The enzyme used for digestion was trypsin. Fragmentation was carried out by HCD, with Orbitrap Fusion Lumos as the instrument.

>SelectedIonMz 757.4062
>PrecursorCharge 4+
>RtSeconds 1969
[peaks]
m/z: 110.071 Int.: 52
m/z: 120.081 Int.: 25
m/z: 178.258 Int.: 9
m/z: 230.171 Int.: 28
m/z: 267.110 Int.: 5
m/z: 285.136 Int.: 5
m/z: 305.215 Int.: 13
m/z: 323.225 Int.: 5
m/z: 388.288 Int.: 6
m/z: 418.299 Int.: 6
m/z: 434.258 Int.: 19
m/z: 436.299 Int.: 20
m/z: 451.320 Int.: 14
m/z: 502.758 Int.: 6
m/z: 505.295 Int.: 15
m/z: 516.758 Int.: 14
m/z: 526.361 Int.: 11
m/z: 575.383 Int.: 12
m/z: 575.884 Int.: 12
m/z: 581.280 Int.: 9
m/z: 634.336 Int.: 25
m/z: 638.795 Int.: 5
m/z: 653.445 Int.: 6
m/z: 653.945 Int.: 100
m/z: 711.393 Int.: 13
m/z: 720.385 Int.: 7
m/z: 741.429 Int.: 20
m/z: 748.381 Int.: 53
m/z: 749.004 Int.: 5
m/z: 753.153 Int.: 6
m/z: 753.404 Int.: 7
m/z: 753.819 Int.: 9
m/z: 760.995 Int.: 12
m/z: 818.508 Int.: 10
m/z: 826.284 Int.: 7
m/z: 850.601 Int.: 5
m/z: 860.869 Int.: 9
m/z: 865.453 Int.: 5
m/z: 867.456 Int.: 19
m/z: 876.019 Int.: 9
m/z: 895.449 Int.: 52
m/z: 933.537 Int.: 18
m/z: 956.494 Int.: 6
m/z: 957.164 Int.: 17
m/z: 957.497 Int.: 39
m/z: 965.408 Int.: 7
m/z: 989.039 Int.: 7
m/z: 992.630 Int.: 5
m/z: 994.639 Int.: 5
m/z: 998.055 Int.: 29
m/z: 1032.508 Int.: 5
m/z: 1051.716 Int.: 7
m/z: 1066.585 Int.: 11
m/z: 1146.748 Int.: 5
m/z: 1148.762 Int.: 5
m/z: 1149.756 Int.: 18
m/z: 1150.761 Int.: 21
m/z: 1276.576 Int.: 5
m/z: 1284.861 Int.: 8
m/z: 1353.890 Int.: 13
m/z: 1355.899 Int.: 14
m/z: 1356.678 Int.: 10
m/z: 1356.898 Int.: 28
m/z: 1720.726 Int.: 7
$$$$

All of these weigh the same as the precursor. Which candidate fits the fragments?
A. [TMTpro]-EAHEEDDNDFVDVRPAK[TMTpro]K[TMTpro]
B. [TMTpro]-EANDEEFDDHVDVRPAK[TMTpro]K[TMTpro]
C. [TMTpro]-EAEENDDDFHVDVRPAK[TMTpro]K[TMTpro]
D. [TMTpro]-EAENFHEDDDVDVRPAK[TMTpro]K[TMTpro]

D = [TMTpro]-EAENFHEDDDVDVRPAK[TMTpro]K[TMTpro]. Tally of matched b and y ions: 11 for A, 11 for B, 12 for C and 25 for D.

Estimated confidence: 0.99
Assigned peaks: imm H at 110.071, imm F at 120.081, int HE at 267.110, int FH at 285.136, tag ion at 305.215, b1 at 434.258, y6^3+ at 436.299, y1 at 451.320, b2 at 505.295, b6^2+ at 516.758, y4^2+ at 526.361, b7^2+ at 581.280, b3 at 634.336, b8^2+ at 638.795, y6^2+ at 653.945, y13^3+ at 711.393, a4 at 720.385, b4 at 748.381, p-17^4+ at 753.153, p-17^4+ iso1 at 753.404, b10^2+ at 753.819, y8^2+ at 760.995, y9^2+ at 818.508, b12^2+ at 860.869, a5 at 867.456, y10^2+ at 876.019, b5 at 895.449, y11^2+ at 933.537, y12^2+ at 998.055, b6 at 1032.508, y4 at 1051.716, y13^2+ at 1066.585, b8 at 1276.576, b12 at 1720.726